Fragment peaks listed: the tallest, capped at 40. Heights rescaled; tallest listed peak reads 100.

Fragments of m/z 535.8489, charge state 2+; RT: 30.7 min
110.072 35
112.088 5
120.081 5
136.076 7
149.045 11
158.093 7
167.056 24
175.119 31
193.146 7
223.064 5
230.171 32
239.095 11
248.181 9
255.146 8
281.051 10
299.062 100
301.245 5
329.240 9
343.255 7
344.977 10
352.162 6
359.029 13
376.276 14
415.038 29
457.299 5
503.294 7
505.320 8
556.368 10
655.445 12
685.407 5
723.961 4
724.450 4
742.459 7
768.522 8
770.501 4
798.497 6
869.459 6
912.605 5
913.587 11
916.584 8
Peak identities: 112.088 = R-NH3 immonium, 158.093 = y1-NH3, 175.119 = y1, 230.171 = whole tag, 301.245 = a1, 329.240 = b1, 457.299 = b2, 556.368 = b3, 742.459 = y6, 768.522 = b5
ID: (tmt)-VQVVLQR 99%
PTMs: a TMT 6/10/11-plex tag on the N-terminus; Elemental formula: C45[13C]4H88N13[15N]O12; Calculated monoisotopic mass: 1069.6811 Da; Mass error: +2.0 ppm; Matched intensity: 24%; Bond coverage: 5 of 6; Measured neutral mass: 1069.683 Da; Order taken from the database: V4-L5

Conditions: Derived from Rattus norvegicus. Recorded for this sample: material: adenohypophysis; multiplexed conditions: negative control and GnRH (gonadorelin) treated. Digestion protease: trypsin. Fragmentation by HCD; spectra measured on Q Exactive HF.